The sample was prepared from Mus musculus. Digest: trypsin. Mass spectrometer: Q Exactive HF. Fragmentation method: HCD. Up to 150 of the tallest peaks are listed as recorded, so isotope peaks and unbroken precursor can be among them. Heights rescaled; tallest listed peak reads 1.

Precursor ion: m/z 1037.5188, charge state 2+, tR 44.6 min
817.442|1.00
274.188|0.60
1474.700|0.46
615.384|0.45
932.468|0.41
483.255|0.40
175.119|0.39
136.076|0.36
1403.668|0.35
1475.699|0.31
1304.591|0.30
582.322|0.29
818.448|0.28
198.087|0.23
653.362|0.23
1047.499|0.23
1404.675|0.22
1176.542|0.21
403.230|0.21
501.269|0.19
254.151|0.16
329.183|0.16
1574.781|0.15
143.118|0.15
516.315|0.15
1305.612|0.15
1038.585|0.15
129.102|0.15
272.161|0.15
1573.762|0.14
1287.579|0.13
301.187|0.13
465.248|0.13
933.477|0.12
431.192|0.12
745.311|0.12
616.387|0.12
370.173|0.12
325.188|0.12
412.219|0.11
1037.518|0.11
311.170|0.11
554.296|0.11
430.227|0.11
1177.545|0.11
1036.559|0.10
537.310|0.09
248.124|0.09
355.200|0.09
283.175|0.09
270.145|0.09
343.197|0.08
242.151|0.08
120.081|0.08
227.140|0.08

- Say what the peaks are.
  175.119: y1, 198.087: b3-18, 242.151: int(AVA), 254.151: int(TGL-18), 272.161: int(TGL), 274.188: y2, 301.187: a4, 311.170: b4-18, 329.183: b4, 343.197: int(GLTA), 403.230: y3, 412.219: b5-18, 430.227: b5, 483.255: b6-18, 501.269: b6, 516.315: y4, 582.322: b7-18, 615.384: y5, 616.387: y5 isotope, 653.362: b8-18, 817.442: y7, 818.448: y7 isotope, 932.468: y8, 933.477: y8 isotope, 1037.518: precursor^2+, 1047.499: y9, 1176.542: y10, 1177.545: y10 isotope, 1287.579: y11-17, 1304.591: y11, 1403.668: y12, 1404.675: y12 isotope, 1474.700: y13, 1475.699: y13 isotope, 1573.762: y14

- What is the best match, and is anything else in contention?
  {"GTGLTAVAVQEDN(deam)SDVIEVR": 0.99}